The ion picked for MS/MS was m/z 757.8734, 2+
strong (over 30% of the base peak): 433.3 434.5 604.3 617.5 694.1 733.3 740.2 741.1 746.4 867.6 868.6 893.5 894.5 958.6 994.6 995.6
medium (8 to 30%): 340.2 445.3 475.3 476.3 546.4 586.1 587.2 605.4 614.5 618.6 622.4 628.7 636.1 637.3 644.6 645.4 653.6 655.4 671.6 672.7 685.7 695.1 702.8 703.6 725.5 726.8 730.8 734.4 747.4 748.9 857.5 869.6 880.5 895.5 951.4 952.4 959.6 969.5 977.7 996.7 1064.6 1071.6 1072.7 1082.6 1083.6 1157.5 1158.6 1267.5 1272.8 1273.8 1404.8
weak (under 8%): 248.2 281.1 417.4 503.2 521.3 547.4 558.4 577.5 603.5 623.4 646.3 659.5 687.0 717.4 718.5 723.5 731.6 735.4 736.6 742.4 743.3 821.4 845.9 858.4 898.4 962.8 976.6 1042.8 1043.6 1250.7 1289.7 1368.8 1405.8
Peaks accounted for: 248.2 [y2]; 340.2 [b3-H2O]; 433.3 [y4]; 503.2 [b4-H2O]; 521.3 [b4]; 546.4 [y5]; 547.4 [y5 M+1]; 604.3 [b5-H2O]; 605.4 [b5-H2O M+1]; 617.5 [y6]; 618.6 [y6 M+1]; 622.4 [b5]; 623.4 [b5 M+1]; 746.4 [y7]; 747.4 [y7 M+1]; 748.9 [prec-H2O²⁺]; 880.5 [b7-H2O]; 893.5 [y8]; 894.5 [y8 M+1]; 898.4 [b7]; 951.4 [b8-H2O]; 952.4 [b8-H2O M+1]; 969.5 [b8]; 976.6 [y9-H2O]; 994.6 [y9]; 995.6 [y9 M+1]; 1064.6 [b9-H2O]; 1082.6 [b9]; 1083.6 [b9 M+1]; 1157.5 [y10]; 1158.6 [y10 M+1]; 1250.7 [b11-NH3]; 1267.5 [b11]; 1272.8 [y11]; 1273.8 [y11 M+1]
Peptide candidates:
1) ELDYTFEAINATK [high]
PTMs: none
Theoretical neutral mass: 1513.7300 Da
Mass error: +1.5 ppm
Share of listed intensity explained: 44%
Backbone bonds with an ion: 9 of 12
Measured neutral mass: 1513.732 Da
Residues the ladder does not order: E1-L2, N10-A11, T12-K13

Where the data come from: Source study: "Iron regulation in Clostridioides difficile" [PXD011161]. The sample analysed here came from Clostridioides difficile 050-P50-2011. The study examines how Clostridioides difficile adapts to iron limitation and what role the ferric uptake regulator Fur plays, using transcriptomics, proteomics and metabolomics. Wild type and a fur mutant were grown in minimal medium with low (0.2 µM) or high (15 µM) iron and harvested in exponential phase. Protease used: trypsin. Acquired on LTQ Orbitrap Elite with CID. MS2 resolution: low (0.5 m/z tolerance).